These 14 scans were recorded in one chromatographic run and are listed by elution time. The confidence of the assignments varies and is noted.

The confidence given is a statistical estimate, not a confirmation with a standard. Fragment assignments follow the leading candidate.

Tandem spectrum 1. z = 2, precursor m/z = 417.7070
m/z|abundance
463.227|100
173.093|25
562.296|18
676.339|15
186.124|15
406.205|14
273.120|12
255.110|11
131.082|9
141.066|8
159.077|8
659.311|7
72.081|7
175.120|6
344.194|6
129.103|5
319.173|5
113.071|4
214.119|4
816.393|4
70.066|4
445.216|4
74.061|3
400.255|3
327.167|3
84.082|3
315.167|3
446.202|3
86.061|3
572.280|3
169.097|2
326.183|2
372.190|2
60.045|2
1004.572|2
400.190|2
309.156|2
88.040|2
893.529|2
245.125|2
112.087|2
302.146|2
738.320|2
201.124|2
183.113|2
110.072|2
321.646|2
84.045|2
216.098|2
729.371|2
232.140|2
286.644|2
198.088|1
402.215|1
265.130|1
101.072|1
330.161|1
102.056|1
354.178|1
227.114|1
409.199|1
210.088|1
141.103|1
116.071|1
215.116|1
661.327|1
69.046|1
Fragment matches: 175.120 -> y1, 232.140 -> y2, 319.173 -> y3, 406.205 -> y4, 463.227 -> y5, 562.296 -> y6, 676.339 -> y7, 159.077 -> b2, 273.120 -> b3, 372.190 -> b4, 215.116 -> y2-NH3, 302.146 -> y3-NH3, 445.216 -> y5-H2O, 446.202 -> y5-NH3, 659.311 -> y7-NH3, 330.161 -> y7-NH3^2, 141.066 -> b2-H2O, 255.110 -> b3-H2O, 354.178 -> b4-H2O, 131.082 -> a2, 245.125 -> a3, 344.194 -> a4, 409.199 -> prec-NH3^2, 186.124 -> int. NV-CO, 198.088 -> int. TN-H2O, 214.119 -> int. NV, 216.098 -> int. TN, 315.167 -> int. TNV, 60.045 -> immonium S, 72.081 -> immonium V, 74.061 -> immonium T, 112.087 -> immonium R-NH3
Peptide call: GTNVGSSGR - 99%

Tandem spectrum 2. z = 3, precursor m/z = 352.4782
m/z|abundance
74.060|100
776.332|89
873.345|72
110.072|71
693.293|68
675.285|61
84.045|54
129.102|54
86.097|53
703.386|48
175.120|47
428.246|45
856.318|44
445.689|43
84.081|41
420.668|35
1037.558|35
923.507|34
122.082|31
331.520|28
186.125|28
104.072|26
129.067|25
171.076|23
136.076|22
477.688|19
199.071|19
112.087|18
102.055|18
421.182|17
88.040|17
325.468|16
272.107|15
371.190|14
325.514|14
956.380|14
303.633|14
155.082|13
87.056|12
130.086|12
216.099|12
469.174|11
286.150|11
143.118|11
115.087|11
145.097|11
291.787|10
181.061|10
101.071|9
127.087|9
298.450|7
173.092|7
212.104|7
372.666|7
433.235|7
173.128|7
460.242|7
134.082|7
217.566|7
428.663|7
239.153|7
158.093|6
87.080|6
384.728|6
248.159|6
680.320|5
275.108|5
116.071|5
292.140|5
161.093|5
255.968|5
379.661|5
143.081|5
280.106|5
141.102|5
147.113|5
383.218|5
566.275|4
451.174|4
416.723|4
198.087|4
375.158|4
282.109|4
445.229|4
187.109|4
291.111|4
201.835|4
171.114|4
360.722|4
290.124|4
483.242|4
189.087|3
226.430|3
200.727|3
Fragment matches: none
Peptide call: unidentified

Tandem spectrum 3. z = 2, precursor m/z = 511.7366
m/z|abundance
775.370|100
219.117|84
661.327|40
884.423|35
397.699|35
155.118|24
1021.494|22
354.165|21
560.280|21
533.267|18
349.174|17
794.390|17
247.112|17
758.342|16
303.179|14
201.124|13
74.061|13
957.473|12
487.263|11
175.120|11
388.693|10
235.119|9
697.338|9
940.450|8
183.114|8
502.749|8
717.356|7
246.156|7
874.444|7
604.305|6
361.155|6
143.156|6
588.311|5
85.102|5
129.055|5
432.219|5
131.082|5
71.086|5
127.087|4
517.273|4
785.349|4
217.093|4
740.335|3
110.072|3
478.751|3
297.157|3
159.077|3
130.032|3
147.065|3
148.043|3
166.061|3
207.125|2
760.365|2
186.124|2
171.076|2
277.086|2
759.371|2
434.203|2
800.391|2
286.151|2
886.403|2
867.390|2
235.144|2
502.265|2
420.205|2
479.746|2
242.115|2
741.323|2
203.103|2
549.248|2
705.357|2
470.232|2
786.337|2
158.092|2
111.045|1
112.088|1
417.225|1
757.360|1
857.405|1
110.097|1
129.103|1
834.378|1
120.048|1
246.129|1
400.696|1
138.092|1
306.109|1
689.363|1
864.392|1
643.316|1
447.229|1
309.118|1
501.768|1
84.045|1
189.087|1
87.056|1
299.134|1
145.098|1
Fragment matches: none
Peptide call: not identified
Some peaks fit a peptide that may have been co-isolated: M[+15.9949]VNGATEQR, 2+, precursor 511.24. Ions: 175.120 -> y1, 247.112 -> b2, 303.179 -> y2, 361.155 -> b3, 432.219 -> y3, 533.267 -> y4, 604.305 -> y5, 661.327 -> y6, 775.370 -> y7

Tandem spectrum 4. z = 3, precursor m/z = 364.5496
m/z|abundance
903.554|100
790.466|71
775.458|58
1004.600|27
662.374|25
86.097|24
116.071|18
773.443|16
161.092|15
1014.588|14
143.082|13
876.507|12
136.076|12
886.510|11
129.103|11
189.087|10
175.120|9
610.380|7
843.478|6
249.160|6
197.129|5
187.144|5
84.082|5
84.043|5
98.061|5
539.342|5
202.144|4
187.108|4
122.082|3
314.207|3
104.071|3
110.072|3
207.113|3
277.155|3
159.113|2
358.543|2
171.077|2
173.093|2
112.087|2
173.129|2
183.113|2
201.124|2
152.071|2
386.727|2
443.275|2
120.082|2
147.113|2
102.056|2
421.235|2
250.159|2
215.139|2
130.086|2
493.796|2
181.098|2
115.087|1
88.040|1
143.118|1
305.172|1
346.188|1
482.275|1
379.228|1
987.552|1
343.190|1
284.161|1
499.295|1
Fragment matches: 147.113 -> y1, 314.207 -> y5^2, 790.466 -> y6, 903.554 -> y7, 1004.600 -> y8, 189.087 -> b2, 129.103 -> y1-H2O, 130.086 -> y1-NH3, 539.342 -> y4-NH3, 610.380 -> y5-NH3, 773.443 -> y6-NH3, 493.796 -> y8-H2O^2, 171.077 -> b2-H2O, 284.161 -> b3-H2O, 161.092 -> a2, 358.543 -> prec-H2O^3, 187.144 -> int. TI-CO, 197.129 -> int. TI-H2O, 215.139 -> int. TI, 249.160 -> int. IY-CO, 277.155 -> int. IY, 84.082 -> immonium K-NH3, 86.097 -> immonium L/I, 112.087 -> immonium R-NH3, 136.076 -> immonium Y
Peptide call: STIYAPRRK - 95%

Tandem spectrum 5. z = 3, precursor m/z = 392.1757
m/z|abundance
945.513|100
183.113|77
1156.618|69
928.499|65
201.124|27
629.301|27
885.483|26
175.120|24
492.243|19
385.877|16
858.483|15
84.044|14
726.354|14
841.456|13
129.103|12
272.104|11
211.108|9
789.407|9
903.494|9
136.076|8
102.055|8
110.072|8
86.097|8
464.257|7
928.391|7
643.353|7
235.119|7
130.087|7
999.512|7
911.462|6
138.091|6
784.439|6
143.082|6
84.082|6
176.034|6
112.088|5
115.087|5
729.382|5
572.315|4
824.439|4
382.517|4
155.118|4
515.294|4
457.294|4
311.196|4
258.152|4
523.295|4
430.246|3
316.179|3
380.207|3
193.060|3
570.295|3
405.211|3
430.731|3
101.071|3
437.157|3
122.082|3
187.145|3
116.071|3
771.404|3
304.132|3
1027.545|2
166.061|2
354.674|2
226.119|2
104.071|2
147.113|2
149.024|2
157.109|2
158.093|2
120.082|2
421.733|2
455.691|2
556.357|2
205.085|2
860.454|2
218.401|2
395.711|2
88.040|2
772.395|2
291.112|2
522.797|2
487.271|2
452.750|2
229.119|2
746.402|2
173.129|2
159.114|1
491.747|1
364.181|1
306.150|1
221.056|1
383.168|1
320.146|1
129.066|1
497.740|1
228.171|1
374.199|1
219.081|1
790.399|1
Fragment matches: none
Peptide call: none found

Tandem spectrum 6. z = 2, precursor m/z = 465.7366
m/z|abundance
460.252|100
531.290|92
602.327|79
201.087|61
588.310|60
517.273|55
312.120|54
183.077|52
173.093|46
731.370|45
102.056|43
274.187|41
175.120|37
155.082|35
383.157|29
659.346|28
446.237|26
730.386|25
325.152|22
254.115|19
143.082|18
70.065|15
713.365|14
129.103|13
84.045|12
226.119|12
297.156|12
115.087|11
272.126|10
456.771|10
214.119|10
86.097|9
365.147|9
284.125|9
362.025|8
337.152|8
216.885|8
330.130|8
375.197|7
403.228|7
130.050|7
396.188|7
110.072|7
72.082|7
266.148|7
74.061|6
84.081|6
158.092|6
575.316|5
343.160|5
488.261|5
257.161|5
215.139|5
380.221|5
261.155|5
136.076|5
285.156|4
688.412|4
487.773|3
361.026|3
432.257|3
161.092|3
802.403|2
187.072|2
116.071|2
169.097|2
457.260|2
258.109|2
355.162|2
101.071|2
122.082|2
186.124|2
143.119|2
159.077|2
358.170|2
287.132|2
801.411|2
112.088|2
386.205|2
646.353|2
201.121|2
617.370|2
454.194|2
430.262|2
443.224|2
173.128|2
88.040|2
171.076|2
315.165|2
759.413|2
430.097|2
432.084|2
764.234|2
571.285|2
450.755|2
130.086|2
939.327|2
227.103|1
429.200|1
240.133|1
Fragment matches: 175.120 -> y1, 375.197 -> y3, 446.237 -> y4, 517.273 -> y5, 588.310 -> y6, 659.346 -> y7, 730.386 -> y8, 801.411 -> y9, 201.087 -> b2, 272.126 -> b3, 343.160 -> b4, 158.092 -> y1-NH3, 287.132 -> y2-NH3, 358.170 -> y3-NH3, 571.285 -> y6-NH3, 713.365 -> y8-NH3, 183.077 -> b2-H2O, 254.115 -> b3-H2O, 325.152 -> b4-H2O, 396.188 -> b5-H2O, 102.056 -> a1, 173.093 -> a2, 315.165 -> a4, 214.119 -> int. AAA, 285.156 -> int. AAAA, 84.045 -> immonium E-H2O, 112.088 -> immonium R-NH3
Peptide call: EAAAAAAAER - 99%

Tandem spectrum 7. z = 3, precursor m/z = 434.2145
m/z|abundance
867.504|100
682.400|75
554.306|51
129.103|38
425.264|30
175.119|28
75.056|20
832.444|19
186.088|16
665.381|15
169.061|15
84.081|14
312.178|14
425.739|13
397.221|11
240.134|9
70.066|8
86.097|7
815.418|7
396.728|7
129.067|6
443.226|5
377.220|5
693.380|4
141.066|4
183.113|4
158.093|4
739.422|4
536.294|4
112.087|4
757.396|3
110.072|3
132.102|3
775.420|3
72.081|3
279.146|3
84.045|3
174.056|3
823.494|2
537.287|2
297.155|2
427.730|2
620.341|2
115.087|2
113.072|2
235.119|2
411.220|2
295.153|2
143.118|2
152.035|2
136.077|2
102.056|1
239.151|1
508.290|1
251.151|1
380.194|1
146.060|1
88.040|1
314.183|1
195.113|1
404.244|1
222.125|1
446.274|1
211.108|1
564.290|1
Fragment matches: none
Peptide call: not identified

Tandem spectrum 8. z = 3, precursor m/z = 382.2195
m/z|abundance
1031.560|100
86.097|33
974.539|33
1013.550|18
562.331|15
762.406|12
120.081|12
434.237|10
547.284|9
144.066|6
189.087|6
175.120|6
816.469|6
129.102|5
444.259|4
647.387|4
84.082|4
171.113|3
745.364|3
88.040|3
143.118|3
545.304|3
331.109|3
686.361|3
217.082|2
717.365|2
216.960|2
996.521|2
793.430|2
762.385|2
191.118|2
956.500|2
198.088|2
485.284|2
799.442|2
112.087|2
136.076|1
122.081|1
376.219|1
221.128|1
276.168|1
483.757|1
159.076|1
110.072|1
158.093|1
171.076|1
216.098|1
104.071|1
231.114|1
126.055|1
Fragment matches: 175.120 -> y1, 547.284 -> y5, 816.469 -> y7, 444.259 -> y8^2, 974.539 -> y9, 1031.560 -> y10, 171.113 -> b2, 158.093 -> y1-NH3, 686.361 -> y6-NH3, 799.442 -> y7-NH3, 1013.550 -> y10-H2O, 143.118 -> a2, 376.219 -> prec-H2O^3, 159.076 -> int. SA, 171.076 -> int. ST-H2O, 189.087 -> int. ST, 198.088 -> int. GSA-H2O, 216.098 -> int. GSA, 86.097 -> immonium L/I, 112.087 -> immonium R-NH3
Peptide call: LGSALRPSTSR - 90%

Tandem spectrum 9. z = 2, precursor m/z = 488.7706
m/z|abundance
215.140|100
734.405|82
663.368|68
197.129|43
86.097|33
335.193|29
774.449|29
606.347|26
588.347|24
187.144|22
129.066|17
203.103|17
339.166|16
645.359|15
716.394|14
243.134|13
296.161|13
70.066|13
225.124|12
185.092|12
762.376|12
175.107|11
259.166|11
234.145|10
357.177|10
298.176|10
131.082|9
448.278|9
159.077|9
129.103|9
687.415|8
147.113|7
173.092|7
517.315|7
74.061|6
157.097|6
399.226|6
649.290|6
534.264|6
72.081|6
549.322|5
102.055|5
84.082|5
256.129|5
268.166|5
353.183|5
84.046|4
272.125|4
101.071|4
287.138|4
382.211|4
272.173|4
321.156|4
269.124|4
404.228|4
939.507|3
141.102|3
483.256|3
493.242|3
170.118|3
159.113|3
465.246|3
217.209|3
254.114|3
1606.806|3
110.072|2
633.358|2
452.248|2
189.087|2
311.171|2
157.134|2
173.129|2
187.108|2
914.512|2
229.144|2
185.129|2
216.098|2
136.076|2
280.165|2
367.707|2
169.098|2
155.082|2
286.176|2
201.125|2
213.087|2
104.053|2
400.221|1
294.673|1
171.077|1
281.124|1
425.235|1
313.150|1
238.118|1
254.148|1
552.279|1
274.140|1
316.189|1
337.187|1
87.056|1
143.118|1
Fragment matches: 147.113 -> y1, 234.145 -> y2, 335.193 -> y3, 448.278 -> y4, 549.322 -> y5, 606.347 -> y6, 663.368 -> y7, 734.405 -> y8, 367.707 -> y8^2, 243.134 -> b2, 129.103 -> y1-H2O, 294.673 -> y6-H2O^2, 645.359 -> y7-H2O, 716.394 -> y8-H2O, 225.124 -> b2-H2O, 296.161 -> b3-H2O, 353.183 -> b4-H2O, 102.055 -> a1, 215.140 -> a2, 286.176 -> a3, 101.071 -> int. AG-CO, 129.066 -> int. AG, 131.082 -> int. GT-CO, 157.134 -> int. IA-CO, 159.077 -> int. GT, 171.077 -> int. TS-H2O, 185.129 -> int. IA, 189.087 -> int. TS, 216.098 -> int. GGT, 287.138 -> int. AGGT, 298.176 -> int. TIT-H2O, 316.189 -> int. TIT, 74.061 -> immonium T, 84.046 -> immonium E-H2O, 84.082 -> immonium K-NH3, 86.097 -> immonium L/I
Peptide call: EIAGGTITSK - 99%

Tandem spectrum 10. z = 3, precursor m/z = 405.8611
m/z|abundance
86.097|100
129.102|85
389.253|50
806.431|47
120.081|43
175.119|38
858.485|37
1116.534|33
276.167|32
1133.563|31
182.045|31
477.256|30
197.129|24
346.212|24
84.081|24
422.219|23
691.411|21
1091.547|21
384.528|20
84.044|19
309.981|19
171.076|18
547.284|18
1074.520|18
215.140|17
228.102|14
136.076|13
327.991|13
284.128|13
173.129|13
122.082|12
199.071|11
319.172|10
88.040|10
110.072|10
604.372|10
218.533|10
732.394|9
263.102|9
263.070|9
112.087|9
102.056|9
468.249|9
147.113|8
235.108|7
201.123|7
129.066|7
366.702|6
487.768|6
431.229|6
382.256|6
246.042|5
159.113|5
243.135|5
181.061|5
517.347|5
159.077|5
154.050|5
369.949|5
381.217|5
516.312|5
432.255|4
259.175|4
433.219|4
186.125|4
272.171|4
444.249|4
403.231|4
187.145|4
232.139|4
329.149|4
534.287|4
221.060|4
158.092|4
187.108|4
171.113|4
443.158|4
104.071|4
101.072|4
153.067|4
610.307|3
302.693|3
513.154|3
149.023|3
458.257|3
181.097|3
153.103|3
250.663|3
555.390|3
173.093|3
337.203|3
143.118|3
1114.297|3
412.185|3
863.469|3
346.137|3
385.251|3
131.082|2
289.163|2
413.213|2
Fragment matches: 147.113 -> y1, 131.082 -> y2^2, 389.253 -> y3, 517.347 -> y4, 259.175 -> y4^2, 806.431 -> y6, 513.154 -> b4, 129.102 -> y1-H2O, 250.663 -> y4-NH3^2, 384.528 -> prec-CH4SO^3, 84.081 -> immonium K-NH3, 88.040 -> immonium D, 120.081 -> immonium F
Peptide call: M[+15.9949]FDCWKKNK - 25%; M[+15.9949]DFCWKKNK - 20%
Two adjacent residues could be the other way round.

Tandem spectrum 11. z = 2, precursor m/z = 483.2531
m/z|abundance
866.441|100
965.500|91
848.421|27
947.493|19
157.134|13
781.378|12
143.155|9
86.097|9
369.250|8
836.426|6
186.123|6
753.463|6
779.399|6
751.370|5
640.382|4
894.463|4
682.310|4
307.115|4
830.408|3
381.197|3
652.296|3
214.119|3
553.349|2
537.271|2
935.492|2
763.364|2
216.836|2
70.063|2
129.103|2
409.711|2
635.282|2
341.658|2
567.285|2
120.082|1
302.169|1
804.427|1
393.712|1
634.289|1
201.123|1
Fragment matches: none
Peptide call: unidentified

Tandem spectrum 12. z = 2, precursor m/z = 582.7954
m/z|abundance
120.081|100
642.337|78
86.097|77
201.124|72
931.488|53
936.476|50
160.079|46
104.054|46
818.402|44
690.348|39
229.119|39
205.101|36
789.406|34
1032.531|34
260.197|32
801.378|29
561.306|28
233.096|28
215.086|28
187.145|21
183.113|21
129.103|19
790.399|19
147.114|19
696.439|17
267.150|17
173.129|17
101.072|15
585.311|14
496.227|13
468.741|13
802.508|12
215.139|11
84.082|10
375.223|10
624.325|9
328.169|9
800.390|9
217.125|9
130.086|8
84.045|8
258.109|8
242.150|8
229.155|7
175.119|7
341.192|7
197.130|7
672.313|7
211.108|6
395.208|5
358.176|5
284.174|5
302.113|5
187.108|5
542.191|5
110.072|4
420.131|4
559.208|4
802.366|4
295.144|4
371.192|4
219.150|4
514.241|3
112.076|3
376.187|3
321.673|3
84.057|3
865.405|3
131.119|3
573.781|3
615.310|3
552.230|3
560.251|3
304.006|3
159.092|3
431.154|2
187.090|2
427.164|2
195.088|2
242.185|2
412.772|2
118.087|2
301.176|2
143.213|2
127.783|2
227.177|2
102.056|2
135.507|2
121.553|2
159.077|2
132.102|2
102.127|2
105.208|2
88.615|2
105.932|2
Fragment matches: 147.114 -> y1, 284.174 -> y2, 341.192 -> y3, 585.311 -> y5, 642.337 -> y6, 321.673 -> y6^2, 789.406 -> y7, 395.208 -> y7^2, 936.476 -> y8, 468.741 -> y8^2, 229.119 -> b2, 376.187 -> b3, 129.103 -> y1-H2O, 130.086 -> y1-NH3, 267.150 -> y2-NH3, 211.108 -> b2-H2O, 358.176 -> b3-H2O, 102.056 -> a1, 201.124 -> a2, 84.045 -> immonium E-H2O, 84.082 -> immonium K-NH3, 110.072 -> immonium H, 120.081 -> immonium F
Peptide call: EVFFGPFGHK - 95%

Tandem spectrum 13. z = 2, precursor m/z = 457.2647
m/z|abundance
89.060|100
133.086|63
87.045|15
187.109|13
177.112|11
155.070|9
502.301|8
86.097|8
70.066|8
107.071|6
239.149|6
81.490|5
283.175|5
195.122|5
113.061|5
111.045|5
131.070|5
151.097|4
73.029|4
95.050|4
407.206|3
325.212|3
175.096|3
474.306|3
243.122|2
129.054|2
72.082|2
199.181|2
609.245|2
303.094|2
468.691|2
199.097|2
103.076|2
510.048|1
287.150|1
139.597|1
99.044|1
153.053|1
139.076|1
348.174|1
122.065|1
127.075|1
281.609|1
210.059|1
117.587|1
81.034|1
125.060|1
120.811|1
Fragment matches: none
Peptide call: no confident match

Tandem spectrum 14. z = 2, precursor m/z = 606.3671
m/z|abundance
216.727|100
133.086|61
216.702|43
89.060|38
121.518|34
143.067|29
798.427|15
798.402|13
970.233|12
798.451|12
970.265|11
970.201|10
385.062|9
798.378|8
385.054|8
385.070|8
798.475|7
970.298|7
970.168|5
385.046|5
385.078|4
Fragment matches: none
Peptide call: none found

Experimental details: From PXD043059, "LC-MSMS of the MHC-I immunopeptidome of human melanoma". The sample is from Homo sapiens. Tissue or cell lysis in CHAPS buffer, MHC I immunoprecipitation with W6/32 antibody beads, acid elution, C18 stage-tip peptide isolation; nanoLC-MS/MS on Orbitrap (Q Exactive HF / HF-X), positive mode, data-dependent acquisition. Sample details: extract: MHC class I immunoprecipitated peptides. The spectra come from peptides that were not subjected to protease digestion.